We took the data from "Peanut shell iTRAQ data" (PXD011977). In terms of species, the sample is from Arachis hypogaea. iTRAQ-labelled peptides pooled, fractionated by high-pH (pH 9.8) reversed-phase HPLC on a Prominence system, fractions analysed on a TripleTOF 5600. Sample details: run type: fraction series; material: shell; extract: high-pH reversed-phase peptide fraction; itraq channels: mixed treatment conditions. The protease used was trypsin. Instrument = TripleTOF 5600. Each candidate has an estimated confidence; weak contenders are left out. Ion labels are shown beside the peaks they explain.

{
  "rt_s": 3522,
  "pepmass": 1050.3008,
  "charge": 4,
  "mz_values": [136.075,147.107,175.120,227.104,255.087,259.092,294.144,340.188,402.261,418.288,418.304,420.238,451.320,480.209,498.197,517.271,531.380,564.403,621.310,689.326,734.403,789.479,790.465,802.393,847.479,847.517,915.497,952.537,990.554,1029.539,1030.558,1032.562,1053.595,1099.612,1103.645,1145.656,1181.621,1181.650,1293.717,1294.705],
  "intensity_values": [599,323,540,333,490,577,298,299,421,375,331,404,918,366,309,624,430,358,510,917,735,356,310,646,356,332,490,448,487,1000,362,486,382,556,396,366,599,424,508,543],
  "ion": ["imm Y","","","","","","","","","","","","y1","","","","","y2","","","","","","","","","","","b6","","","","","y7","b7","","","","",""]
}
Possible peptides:
- [iTRAQ8plex]-SIEGWIILVTGVHEEAQEDDLQNAFGEYGEIK[iTRAQ8plex] (low)
- [iTRAQ8plex]-IVEGSNGHSNVIC[Carbamidomethyl]EYDIVVRC[Carbamidomethyl]RLATVASGAASGK[iTRAQ8plex] (very low)
Another sequence also explains some of the peaks.